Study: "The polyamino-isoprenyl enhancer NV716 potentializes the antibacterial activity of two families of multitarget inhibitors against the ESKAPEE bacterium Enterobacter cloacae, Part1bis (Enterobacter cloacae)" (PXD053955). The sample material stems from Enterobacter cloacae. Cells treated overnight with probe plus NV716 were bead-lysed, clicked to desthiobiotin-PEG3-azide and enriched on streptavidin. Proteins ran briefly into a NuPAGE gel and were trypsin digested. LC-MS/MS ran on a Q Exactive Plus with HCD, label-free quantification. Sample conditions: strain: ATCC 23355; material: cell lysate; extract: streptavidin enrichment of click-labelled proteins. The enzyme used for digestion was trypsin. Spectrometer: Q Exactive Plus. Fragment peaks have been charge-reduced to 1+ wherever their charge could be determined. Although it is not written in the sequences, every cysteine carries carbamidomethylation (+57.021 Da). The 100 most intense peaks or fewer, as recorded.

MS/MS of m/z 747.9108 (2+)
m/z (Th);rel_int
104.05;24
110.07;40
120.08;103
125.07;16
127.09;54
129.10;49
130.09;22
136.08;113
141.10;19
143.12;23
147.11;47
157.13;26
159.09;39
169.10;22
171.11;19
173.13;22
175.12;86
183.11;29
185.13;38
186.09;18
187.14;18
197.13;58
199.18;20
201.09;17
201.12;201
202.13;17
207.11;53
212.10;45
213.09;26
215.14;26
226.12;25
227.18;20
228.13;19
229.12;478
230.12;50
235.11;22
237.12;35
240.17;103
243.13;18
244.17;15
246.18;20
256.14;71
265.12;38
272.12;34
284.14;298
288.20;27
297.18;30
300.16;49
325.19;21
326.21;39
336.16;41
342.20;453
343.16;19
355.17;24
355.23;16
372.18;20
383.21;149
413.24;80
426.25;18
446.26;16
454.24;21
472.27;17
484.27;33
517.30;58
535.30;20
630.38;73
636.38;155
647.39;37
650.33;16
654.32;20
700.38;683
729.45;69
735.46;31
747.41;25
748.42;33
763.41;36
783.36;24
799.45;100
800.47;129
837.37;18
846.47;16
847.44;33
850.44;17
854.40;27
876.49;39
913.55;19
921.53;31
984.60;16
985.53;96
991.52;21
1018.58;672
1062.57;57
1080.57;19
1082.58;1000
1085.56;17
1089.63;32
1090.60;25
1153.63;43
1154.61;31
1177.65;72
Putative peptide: DLLAPWVPM(ox)LPAR
Match confidence: very strong
Theoretical neutral mass: 1493.8065 Da
Precursor error: +0.4 ppm
Explained intensity: 67%
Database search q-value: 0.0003
Protein: UDP-N-acetylmuramoyl-L-alanyl-D-glutamate--2,6-diaminopimelate ligase (murE, A0A7H8U8Z5)
Position in protein: 8-20
Species: Enterobacter cloacae
Residues whose order the peaks leave open: D1-L2, P8-A12
Peak identities: 175.12 (y1), 700.38 (y6), 799.45 (y7), 985.53 (y8), 1082.58 (y9), 1153.63 (y10), 229.12 (b2), 342.20 (b3), 413.24 (b4), 636.38 (y6-CH4SO), 735.46 (y7-CH4SO), 921.53 (y8-CH4SO), 1018.58 (y9-CH4SO), 1089.63 (y10-CH4SO), 201.12 (a2), 141.10 (internal AP-CO), 157.13 (internal LA-CO), 169.10 (internal AP), 185.13 (internal LA), 197.13 (internal VP), 199.18 (internal LL-CO), 227.18 (internal LL), 256.14 (internal PW-CO), 284.14 (internal PW), 383.21 (internal PWV), 104.05 (immonium M), 159.09 (immonium W), 202.13 (a2+i), 230.12 (b2+i)